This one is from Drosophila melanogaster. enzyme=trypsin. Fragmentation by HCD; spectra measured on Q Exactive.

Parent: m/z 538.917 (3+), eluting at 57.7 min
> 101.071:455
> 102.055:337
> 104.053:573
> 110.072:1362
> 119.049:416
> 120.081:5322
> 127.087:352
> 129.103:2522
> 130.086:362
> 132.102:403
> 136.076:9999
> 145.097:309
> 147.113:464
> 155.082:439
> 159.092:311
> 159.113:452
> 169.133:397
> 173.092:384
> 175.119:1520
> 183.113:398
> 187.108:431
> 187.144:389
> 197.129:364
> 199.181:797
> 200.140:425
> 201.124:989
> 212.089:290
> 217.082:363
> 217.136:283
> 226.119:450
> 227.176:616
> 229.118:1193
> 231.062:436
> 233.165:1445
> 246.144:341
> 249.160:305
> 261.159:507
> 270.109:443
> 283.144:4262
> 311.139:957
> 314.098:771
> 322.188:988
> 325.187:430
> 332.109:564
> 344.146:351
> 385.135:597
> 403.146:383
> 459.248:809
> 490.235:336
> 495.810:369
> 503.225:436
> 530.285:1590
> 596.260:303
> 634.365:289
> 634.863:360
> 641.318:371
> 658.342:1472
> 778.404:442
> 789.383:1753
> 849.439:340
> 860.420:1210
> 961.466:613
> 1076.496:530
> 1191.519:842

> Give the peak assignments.
101.071 [Imm-Q]; 104.053 [Imm-M]; 110.072 [Imm-H]; 120.081 [Imm-F]; 136.076 [Imm-Y]; 145.097 [internal TA-CO]; 155.082 [internal TA-H2O]; 173.092 [internal TA]; 175.119 [y1]; 201.124 [internal ID-CO]; 217.082 [internal DT]; 229.118 [internal ID]; 231.062 [internal DD]; 233.165 [internal FI-CO]; 261.159 [internal FI]; 283.144 [a2]; 311.139 [b2]; 314.098 [internal DDT-H2O]; 322.188 [y2]; 332.109 [internal DDT]; 344.146 [internal IDD]; 403.146 [internal DDTA]; 459.248 [y3]; 530.285 [y4]; 596.260 [y10²⁺]; 641.318 [y5-NH3]; 658.342 [y5]; 789.383 [y6]; 860.420 [y7]; 961.466 [y8]; 1076.496 [y9]; 1191.519 [y10]

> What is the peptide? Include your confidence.
YFIDDTAMQAHFR, probability 0.99

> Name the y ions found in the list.
y1, y2, y3, y4, y5, y6, y7, y8, y9 and y10.